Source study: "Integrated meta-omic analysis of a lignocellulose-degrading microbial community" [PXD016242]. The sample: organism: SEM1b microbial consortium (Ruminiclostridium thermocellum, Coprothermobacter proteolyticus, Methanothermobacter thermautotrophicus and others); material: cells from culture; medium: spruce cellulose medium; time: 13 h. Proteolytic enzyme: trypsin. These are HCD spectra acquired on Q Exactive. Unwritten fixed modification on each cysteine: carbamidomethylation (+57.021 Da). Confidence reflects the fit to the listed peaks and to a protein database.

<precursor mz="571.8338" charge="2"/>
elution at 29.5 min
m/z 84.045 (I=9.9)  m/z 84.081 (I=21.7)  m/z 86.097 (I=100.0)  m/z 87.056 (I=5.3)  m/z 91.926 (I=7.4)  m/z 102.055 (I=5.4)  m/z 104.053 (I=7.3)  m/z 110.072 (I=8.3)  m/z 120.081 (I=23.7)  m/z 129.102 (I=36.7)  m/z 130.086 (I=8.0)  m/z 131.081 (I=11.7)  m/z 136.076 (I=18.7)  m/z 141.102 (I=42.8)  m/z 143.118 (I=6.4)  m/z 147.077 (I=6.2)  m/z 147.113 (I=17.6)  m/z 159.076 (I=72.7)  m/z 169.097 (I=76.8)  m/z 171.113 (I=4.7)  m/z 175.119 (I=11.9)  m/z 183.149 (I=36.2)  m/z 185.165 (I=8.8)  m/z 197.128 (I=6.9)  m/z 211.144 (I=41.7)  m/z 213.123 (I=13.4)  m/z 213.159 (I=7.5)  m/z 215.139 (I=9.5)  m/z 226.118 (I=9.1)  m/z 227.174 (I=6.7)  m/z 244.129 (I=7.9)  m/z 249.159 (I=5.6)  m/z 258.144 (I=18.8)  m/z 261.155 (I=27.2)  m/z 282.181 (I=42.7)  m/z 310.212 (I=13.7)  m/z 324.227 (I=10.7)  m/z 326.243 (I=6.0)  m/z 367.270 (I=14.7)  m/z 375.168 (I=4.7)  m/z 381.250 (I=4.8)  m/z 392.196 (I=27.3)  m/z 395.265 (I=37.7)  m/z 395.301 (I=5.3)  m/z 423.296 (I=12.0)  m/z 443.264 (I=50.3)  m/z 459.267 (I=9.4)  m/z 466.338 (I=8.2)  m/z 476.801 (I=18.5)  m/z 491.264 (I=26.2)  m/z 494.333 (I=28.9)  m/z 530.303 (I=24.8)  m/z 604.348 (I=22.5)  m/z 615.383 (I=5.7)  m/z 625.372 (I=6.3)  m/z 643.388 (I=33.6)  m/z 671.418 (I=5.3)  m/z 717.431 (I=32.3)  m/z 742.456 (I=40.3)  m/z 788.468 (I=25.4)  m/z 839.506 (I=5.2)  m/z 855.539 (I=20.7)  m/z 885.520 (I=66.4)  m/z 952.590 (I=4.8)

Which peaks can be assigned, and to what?
y1 +K (147.11), y2 +N (261.16), y3 +M (392.20), y4 +V (491.26), y5 +L (604.35), y6 +L (717.43), y7 +A (788.47), y8 +P (885.52), y8^2 (443.26), b2 +TG (159.08), b3 +V (258.14), y1-H2O (129.10), y1-NH3 (130.09), y2-NH3 (244.13), y3-NH3 (375.17), a2 (131.08), PAL internal (282.18), LLV internal (326.24), VPAL internal (381.25), PALL internal (395.27), PALLV internal (494.33), PALLVM internal (625.37), immonium K-NH3 (84.08), immonium L/I (86.10), immonium N (87.06), immonium M (104.05)

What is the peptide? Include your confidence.
TGVPALLVMNK [99%]

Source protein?
GTPase Era (era, B5Y7V1, Coprothermobacter proteolyticus), residues 116 to 126.